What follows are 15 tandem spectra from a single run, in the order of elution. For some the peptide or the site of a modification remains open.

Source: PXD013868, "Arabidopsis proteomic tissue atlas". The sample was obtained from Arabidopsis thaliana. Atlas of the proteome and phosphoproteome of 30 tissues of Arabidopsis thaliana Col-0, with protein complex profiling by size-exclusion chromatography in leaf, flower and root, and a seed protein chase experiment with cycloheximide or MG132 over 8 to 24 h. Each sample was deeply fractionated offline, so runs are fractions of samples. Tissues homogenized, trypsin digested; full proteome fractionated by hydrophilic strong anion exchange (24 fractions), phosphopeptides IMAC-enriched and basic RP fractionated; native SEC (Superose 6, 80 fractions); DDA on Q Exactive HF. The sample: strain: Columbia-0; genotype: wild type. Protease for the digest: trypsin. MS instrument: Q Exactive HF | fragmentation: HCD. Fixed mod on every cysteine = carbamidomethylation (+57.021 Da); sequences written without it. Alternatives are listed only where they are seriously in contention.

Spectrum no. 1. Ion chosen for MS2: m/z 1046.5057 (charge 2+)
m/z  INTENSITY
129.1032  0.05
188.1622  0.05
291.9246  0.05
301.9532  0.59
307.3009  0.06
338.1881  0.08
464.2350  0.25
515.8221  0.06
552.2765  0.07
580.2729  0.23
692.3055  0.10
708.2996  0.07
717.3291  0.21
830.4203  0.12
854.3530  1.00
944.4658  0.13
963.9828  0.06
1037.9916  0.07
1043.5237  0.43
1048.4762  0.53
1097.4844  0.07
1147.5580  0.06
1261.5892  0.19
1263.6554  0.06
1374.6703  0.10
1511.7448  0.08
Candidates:
- LEEAHHLNVPSGVEDSTEK picked at isotope +1: 90%
Explained intensity: 53%; Bonds covered: 7 of 18; Measured neutral mass: 2090.997 Da (M+1 peak); Residues the ladder does not order: L1-H5, P10-V13, E14-D15, S16-K19
Interpreted peaks:
y10	1048.4762
b9	1043.5237
y4	464.2350
b5	580.2729
b6	717.3291
y12	1261.5892
b8	944.4658
b7	830.4203
y13	1374.6703
y14	1511.7448
y6	708.2996
a5	552.2765
y11	1147.5580
y1-18	129.1032

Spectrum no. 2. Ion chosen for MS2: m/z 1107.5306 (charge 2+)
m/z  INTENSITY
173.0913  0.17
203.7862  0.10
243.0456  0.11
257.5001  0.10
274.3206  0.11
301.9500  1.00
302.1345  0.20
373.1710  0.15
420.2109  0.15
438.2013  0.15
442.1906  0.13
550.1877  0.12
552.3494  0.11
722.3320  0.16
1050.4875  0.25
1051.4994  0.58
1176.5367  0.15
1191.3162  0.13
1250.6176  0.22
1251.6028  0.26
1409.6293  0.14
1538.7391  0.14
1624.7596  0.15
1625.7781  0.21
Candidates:
- TAEASQSSSLTVTQVEEETSK picked at isotope +2: 85%
- none of these: 15%
Explained intensity: 40%; Bonds covered: 7 of 20; Measured neutral mass: 2213.047 Da (M+2 peak); Residues the ladder does not order: T1-A2, S5-Q6, S7-L10, T11-V12, T13-V15, E16-K21
Interpreted peaks:
y9 13C	1051.4994
y9	1050.4875
y11	1250.6176
b3	302.1345
b2	173.0913
y6	722.3320
b4	373.1710
y15	1624.7596
b5-18	442.1906

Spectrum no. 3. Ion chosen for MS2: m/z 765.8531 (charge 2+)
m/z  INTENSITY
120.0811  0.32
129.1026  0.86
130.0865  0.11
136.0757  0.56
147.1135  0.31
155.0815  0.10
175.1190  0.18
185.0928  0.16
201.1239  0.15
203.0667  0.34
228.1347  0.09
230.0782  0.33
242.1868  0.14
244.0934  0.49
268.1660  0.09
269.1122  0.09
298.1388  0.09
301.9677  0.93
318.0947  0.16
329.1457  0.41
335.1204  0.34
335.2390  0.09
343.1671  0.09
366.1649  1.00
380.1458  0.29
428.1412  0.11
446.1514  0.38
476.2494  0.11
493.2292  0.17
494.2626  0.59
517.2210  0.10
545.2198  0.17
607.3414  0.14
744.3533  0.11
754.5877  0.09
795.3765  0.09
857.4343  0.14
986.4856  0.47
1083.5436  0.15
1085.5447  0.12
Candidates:
- SDDQVESYIKPSY: 99%
Mass error: +2.0 ppm; Explained intensity: 55%; Bonds covered: 9 of 12; Taxon: Arabidopsis thaliana; Measured neutral mass: 1529.692 Da; Residues the ladder does not order: S1-D2, S7-Y8, S12-Y13
Interpreted peaks:
y3	366.1649
y4	494.2626
imm. Y	136.0757
internal-DQ	244.0934
y8	986.4856
b4	446.1514
b2	203.0667
internal-ESY	380.1458
internal-ESYI	493.2292
b5	545.2198
b3	318.0947
internal-PS	185.0928
internal-IK	242.1868
y7	857.4343
y5	607.3414
y9	1085.5447
y4-18	476.2494
b4-18	428.1412
a5	517.2210
y2	269.1122
internal-QV	228.1347

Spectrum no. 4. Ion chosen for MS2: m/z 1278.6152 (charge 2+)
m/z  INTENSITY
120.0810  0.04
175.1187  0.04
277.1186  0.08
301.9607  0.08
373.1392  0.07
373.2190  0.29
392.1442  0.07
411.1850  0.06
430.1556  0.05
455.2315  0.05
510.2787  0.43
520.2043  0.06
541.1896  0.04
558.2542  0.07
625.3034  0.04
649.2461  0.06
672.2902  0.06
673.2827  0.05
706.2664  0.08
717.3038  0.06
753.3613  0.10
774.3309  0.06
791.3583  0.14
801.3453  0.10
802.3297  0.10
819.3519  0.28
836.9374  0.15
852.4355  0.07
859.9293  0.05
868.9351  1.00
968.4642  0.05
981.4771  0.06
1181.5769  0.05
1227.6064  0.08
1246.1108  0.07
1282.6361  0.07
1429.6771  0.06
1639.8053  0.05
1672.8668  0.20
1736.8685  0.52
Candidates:
- FEDQEGLPPIM[Oxidation]TSLEVQDHPTR picked at isotope +1: 99%
Explained intensity: 86%; Bonds covered: 16 of 21; Measured neutral mass: 2555.216 Da (M+1 peak); Residues the ladder does not order: F1-E2, P9-I10, T12-L14, P20-T21
Interpreted peaks:
y15(2+)	868.9351
y15	1736.8685
y4	510.2787
y3	373.2190
b7	819.3519
y15-64	1672.8668
y15-64(2+)	836.9374
a7	791.3583
b7-17	802.3297
y6	753.3613
b7-18	801.3453
b6	706.2664
b2	277.1186
y7	852.4355
parent-64(2+)	1246.1108
b3	392.1442
y11	1282.6361
b4	520.2043
y12	1429.6771
b5	649.2461
y8	981.4771
y15-18(2+)	859.9293
internal-PPIM[Oxidation]	455.2315
y14	1639.8053
internal-DQEG	430.1556
y1	175.1187
imm. F	120.0810
y5	625.3034

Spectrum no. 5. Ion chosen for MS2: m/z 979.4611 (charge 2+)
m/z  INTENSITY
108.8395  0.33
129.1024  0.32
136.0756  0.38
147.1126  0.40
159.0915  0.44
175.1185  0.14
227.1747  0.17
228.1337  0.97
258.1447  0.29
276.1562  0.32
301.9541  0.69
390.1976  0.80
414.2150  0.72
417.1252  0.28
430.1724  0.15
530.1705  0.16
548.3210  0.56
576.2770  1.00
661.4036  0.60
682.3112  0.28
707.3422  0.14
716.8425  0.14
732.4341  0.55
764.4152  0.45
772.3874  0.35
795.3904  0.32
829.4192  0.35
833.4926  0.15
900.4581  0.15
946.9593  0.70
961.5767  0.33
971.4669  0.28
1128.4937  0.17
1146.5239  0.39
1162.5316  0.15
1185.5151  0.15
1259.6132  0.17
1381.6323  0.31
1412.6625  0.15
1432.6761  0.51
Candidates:
- VQWMHIDM[Oxidation]AGPVWNEK picked at isotope +1: 98%
Explained intensity: 54%; Bonds covered: 12 of 15; Measured neutral mass: 1956.908 Da (M+1 peak); Residues the ladder does not order: V1-Q2, D7-M8, P11-V12
Interpreted peaks:
y4	576.2770
b2	228.1337
y3	390.1976
b3	414.2150
parent-64(2+)	946.9593
imm. W	159.0915
y1	147.1126
y7	829.4192
y1-18	129.1024
b6	795.3904
y2	276.1562
b12	1381.6323
y2-18	258.1447
b5	682.3112
b9	1128.4937
y8	900.4581
internal-WNE	430.1724
y12	1412.6625
b10	1185.5151

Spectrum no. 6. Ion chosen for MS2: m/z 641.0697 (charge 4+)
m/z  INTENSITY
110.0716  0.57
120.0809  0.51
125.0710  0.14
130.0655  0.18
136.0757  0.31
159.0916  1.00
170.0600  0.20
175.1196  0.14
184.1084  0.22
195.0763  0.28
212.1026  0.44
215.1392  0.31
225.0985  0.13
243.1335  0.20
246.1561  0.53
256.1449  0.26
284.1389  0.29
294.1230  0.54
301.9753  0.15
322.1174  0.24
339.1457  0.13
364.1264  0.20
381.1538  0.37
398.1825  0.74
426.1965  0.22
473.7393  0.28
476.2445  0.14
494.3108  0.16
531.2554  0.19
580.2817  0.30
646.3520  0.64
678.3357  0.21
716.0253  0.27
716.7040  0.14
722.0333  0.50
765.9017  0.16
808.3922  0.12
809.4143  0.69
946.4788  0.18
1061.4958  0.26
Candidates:
- NPWPNVDAHSGVLLN[Deamidated]HYGLTEAR: 90%
Mass error: +1.5 ppm; Explained intensity: 71%; Bonds covered: 10 of 22; Measured neutral mass: 2560.250 Da; Residues the ladder does not order: N1-P2, P4-H9, S10-L14, G18-L19, T20-E21
Interpreted peaks:
imm. W	159.0916
b3	398.1825
y7	809.4143
y6	646.3520
imm. H	110.0716
y2	246.1561
y20(3+)	722.0333
b2	212.1026
b3-17	381.1538
internal-LT	215.1392
imm. Y	136.0757
internal-PW	284.1389
b2-17	195.0763
y8(2+)	473.7393
internal-PW-28	256.1449
y9	1061.4958
internal-PNVD	426.1965
a2	184.1084
y9(2+)	531.2554
y8	946.4788
y14(2+)	765.9017
y4	476.2445
y1	175.1196
internal-HS	225.0985
b15(2+)	808.3922

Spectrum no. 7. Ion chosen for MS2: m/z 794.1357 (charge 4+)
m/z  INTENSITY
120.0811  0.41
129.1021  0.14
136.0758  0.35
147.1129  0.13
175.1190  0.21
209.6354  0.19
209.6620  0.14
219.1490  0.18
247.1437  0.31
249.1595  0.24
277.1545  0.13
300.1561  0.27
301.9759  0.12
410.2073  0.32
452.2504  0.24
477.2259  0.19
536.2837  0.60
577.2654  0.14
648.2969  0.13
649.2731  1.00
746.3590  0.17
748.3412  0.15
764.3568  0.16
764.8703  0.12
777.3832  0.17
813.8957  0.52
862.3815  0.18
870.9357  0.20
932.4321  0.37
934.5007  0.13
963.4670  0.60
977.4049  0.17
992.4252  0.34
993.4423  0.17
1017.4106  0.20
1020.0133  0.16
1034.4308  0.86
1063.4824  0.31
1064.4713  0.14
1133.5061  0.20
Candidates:
- VEHGIPEDDPRNPAVIADLVGDNVGDCAAR picked at isotope +2: 90%
Explained intensity: 54%; Bonds covered: 13 of 29; Measured neutral mass: 3172.514 Da (M+2 peak); Residues the ladder does not order: V1-I5, P6-D9, P10-A14, I16-D18, G25-D26, C27-A29
Interpreted peaks:
y6	649.2731
y10	1034.4308
b18(2+)	963.4670
b5	536.2837
b15(2+)	813.8957
b9	992.4252
internal-IAD	300.1561
y1	175.1190
y10-17	1017.4106
y11	1133.5061
y4	477.2259
y8	862.3815
y9	977.4049
b19(2+)	1020.0133
b14(2+)	764.3568
y7	748.3412

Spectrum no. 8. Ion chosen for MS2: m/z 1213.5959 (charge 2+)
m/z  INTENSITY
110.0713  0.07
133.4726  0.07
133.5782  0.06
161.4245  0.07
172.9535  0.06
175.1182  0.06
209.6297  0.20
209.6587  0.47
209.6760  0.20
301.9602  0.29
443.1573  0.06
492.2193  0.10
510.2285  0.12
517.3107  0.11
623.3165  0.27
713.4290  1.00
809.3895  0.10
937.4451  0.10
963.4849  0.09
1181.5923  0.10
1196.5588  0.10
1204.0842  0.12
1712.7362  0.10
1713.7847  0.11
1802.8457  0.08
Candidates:
- EGSVHLWQGDEDM[Oxidation]LVPVTLQR picked at isotope +1: 90%
Explained intensity: 54%; Bonds covered: 7 of 20; Measured neutral mass: 2425.177 Da (M+1 peak); Residues the ladder does not order: E1-H5, G9-V15, P16-V17, T18-Q20
Interpreted peaks:
y6	713.4290
b6	623.3165
parent-18(2+)	1204.0842
b5	510.2285
y4	517.3107
b8	937.4451
b15	1712.7362
b5-18	492.2193
b7	809.3895
y15	1802.8457
imm. H	110.0713
y1	175.1182

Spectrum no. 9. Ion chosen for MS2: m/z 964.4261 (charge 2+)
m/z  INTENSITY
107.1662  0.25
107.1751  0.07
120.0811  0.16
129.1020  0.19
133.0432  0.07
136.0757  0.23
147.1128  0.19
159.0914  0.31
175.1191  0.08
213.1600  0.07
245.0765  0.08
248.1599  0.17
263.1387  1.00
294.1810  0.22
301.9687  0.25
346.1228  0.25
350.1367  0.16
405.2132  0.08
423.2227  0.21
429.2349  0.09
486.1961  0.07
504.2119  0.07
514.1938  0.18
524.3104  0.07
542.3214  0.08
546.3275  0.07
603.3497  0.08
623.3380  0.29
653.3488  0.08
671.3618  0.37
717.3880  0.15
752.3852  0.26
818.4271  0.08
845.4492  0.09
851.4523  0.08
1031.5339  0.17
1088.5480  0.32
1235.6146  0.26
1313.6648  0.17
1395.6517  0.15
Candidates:
- EDTWCFGWQNGGLQTK picked at isotope +1: 99%
Explained intensity: 43%; Bonds covered: 12 of 15; Measured neutral mass: 1926.838 Da (M+1 peak); Residues the ladder does not order: E1-D2, G12-Q14
Interpreted peaks:
y10	1088.5480
imm. W	159.0914
y11	1235.6146
b3	346.1228
y8(2+)	423.2227
y1	147.1128
y1-18	129.1020
b4-18	514.1938
y2	248.1599
y9	1031.5339
imm. F	120.0811
y7	717.3880
y12	1395.6517
y8	845.4492
y6	603.3497
b2	245.0765
y5	546.3275
imm. C(cam)	133.0432

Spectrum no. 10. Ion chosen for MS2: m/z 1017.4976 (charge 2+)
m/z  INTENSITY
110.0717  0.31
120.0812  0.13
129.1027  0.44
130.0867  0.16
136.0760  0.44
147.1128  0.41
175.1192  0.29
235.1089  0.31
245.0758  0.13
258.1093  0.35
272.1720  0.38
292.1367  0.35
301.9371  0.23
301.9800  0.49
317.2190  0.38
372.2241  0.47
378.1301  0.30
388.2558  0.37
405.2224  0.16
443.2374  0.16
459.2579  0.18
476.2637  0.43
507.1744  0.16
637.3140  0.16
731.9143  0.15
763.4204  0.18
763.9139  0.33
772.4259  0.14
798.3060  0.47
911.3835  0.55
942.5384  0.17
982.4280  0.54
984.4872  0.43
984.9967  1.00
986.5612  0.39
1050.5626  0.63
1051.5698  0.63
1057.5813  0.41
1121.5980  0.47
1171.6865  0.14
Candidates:
- DFDEPGHLAPTGM[Oxidation]FLAGLK picked at isotope +2: 90%
Explained intensity: 54%; Bonds covered: 8 of 18; Measured neutral mass: 2032.981 Da (M+2 peak); Residues the ladder does not order: D1-D3, P5-H7, P10-L15, G17-L18
Interpreted peaks:
y10 13C	1051.5698
y10	1050.5626
b8	911.3835
b9	982.4280
y11	1121.5980
b7	798.3060
y1-18	129.1027
internal-PGHLA	476.2637
y1	147.1128
y10-64	986.5612
y3	317.2190
y4	388.2558
imm. H	110.0717
a2	235.1089
b3	378.1301
y15(2+)	763.4204
internal-PGHL	405.2224
y1-17	130.0867
b4	507.1744
imm. F	120.0812

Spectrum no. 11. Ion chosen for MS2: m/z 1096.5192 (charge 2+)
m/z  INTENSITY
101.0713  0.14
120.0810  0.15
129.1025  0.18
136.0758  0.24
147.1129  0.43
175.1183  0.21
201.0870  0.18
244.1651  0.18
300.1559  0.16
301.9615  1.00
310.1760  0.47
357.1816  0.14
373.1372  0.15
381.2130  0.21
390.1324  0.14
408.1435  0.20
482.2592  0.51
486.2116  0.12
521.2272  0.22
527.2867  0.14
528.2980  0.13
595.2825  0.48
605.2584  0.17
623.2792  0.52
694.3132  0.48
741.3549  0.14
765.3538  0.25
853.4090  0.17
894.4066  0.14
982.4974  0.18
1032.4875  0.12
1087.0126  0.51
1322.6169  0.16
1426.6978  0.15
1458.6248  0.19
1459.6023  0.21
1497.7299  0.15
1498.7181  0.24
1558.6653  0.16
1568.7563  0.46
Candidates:
- EENLHAAEDSLLQCVTAYK picked at isotope +1: 99%
Explained intensity: 65%; Bonds covered: 13 of 18; Measured neutral mass: 2191.024 Da (M+1 peak); Residues the ladder does not order: E1-N3, D9-L11, C14-V15
Interpreted peaks:
b5	623.2792
y4	482.2592
parent-18(2+)	1087.0126
b6	694.3132
a5	595.2825
y2	310.1760
y14	1568.7563
y1	147.1129
b7	765.3538
imm. Y	136.0758
y3	381.2130
internal-AE	201.0870
y8	982.4974
y1-18	129.1025
b5-18	605.2584
y15(2+)	853.4090
b12	1322.6169
y12	1426.6978
b3	373.1372
y13	1497.7299
y6	741.3549
b8	894.4066
imm. Q	101.0713
b4	486.2116

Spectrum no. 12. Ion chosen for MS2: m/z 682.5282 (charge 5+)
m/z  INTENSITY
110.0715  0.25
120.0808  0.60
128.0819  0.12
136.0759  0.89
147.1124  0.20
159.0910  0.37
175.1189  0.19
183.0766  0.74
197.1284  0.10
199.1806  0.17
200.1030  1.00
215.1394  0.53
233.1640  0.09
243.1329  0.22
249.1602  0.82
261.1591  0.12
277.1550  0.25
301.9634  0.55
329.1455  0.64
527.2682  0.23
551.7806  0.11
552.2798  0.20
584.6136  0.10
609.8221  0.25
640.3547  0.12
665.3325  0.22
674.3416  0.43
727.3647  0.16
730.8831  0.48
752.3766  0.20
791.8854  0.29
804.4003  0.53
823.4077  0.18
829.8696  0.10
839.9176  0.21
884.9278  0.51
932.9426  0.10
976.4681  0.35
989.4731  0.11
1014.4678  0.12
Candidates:
- AQEIAFTSHQDNISDAAM[Oxidation]LENVDHIIHQSR picked at isotope +2: 70%
- AQEIAFTSHQDN[Deamidated]ISDAAM[Oxidation]LENVDHIIHQSR picked at isotope +1: 15%
- none of these: 15%
Measured neutral mass: 3407.605 Da (M+2 peak)
Interpreted peaks (first sequence):
b2	200.1030
b2-17	183.0766
b3	329.1455
imm. F	120.0808
internal-EI-28	215.1394
y13(2+)	804.4003
y12(2+)	730.8831
y11(2+)	674.3416
y17(2+)	976.4681
imm. H	110.0715
y10(2+)	609.8221
y4	527.2682
y11-18(2+)	665.3325
internal-EI	243.1329
y14(2+)	839.9176
y1	175.1189
y5	640.3547

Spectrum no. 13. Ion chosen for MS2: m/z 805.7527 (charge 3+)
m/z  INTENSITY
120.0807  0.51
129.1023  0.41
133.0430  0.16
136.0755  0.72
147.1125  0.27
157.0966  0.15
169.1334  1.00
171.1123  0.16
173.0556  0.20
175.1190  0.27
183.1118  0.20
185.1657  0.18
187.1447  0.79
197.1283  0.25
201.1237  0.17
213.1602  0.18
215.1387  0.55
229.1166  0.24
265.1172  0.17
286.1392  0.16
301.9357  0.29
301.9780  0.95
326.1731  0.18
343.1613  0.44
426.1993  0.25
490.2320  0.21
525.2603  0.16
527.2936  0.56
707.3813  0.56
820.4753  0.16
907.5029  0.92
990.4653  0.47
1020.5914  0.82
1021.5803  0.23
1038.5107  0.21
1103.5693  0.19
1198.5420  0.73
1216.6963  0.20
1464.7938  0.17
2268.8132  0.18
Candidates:
- TLDEISHELCPVLSIQQLYR picked at isotope +1: 90%
Explained intensity: 50%; Bonds covered: 8 of 19; Measured neutral mass: 2414.236 Da (M+1 peak); Residues the ladder does not order: T1-L2, D3-L9, P11-V12, Q16-Y19
Interpreted peaks:
y7	907.5029
y8	1020.5914
a2	187.1447
b10	1198.5420
imm. Y	136.0755
y5	707.3813
b2	215.1387
y1	175.1190
b2-18	197.1283
internal-LD	229.1166
b9	1038.5107
y10	1216.6963
internal-IS-18	183.1118
internal-VL-28	185.1657
internal-VL	213.1602
internal-IS	201.1237
y6	820.4753
imm. C(cam)	133.0430

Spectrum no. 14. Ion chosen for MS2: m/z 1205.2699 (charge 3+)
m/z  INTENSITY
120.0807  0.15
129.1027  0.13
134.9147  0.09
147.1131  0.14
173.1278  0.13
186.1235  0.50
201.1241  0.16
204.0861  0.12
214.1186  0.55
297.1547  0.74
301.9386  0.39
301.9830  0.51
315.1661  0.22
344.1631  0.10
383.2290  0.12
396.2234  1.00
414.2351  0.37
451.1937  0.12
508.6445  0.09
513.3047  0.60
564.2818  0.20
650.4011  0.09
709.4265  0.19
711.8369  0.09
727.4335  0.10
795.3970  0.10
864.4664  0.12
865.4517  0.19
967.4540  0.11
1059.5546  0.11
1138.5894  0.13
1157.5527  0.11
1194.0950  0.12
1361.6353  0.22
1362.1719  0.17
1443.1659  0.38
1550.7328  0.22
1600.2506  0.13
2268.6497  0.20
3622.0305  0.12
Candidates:
- NVTVVTIYSSLGEEALCHSLN[Deamidated]ETEVTTVICGSK picked at isotope +2: 90%
Explained intensity: 64%; Bonds covered: 10 of 32; Measured neutral mass: 3612.788 Da (M+2 peak); Residues the ladder does not order: N1-V2, T6-I7, S9-V25, T26-V28, C30-S32
Interpreted peaks:
b4-18	396.2234
b3-18	297.1547
b5	513.3047
b2	214.1186
a2	186.1235
y26(2+)	1443.1659
b4	414.2351
b3	315.1661
y25(2+)	1361.6353
y5	564.2818
b7-18	709.4265
y8	865.4517
internal-VT	201.1241
y1	147.1131
y1-18	129.1027
internal-VT-28	173.1278
y4	451.1937
b7	727.4335

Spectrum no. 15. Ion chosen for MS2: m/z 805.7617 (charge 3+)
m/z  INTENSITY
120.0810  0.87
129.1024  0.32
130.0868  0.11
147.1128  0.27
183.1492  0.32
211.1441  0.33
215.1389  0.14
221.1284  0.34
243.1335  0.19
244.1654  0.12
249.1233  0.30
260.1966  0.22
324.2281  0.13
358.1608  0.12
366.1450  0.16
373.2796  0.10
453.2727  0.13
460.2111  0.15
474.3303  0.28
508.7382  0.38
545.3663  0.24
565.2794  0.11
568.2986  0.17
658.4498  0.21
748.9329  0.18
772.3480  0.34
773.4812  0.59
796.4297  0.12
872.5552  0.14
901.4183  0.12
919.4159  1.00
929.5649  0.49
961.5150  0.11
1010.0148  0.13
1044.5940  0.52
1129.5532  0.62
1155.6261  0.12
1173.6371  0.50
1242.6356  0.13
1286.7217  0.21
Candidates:
- KLDDN[Deamidated]GQFPLLEDGVDLATIIK: 85%
- none of these: 15%
Mass error: +2.2 ppm; Explained intensity: 86%; Bonds covered: 14 of 21; Measured neutral mass: 2414.263 Da; Residues the ladder does not order: K1-Q7, G14-V15
Interpreted peaks:
b8	919.4159
imm. F	120.0810
b10	1129.5532
y7	773.4812
y10	1044.5940
y11	1173.6371
y9	929.5649
b9(2+)	508.7382
b7	772.3480
internal-PL	211.1441
y1-18	129.1024
internal-PL-28	183.1492
y4	474.3303
y1	147.1128
y5	545.3663
y2	260.1966
y12	1286.7217
y6	658.4498
internal-LE	243.1335
y14(2+)	748.9329
internal-PLLED	568.2986
b8(2+)	460.2111
internal-TI	215.1389
internal-PLLE	453.2727
b11	1242.6356
internal-PLL	324.2281
y11-18	1155.6261
internal-LED	358.1608
b10(2+)	565.2794
y1-17	130.0868
y3	373.2796